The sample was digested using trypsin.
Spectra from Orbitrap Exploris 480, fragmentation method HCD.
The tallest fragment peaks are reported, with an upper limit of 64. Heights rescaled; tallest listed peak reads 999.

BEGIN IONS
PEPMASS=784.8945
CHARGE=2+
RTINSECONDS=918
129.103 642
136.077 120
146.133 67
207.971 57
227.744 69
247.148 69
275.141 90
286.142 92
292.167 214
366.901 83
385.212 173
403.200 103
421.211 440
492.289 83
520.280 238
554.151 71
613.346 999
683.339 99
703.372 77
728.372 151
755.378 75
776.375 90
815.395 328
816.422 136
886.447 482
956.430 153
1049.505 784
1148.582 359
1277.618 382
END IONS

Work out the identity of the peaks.
613.346 (y7); 728.372 (y8); 815.395 (y9); 886.447 (y10); 1049.505 (y11); 1148.582 (y12); 1277.618 (y13); 292.167 (b2); 421.211 (b3); 520.280 (b4); 683.339 (b5); 956.430 (b8); 275.141 (b2-NH3); 403.200 (b3-H2O); 776.375 (precursor-NH3^2+); 136.077 (Y immonium)

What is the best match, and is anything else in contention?
YKEVYASDPAAAAGR
Estimated confidence: 0.99
Could also be: none close

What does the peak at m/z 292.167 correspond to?
Peak at m/z 292.167, assigned b2: the first 2 residues (YK), charge 1+.

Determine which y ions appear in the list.
y7, y8, y9, y10, y11, y12 and y13.

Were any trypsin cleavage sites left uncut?
Total missed: 1 (after K2).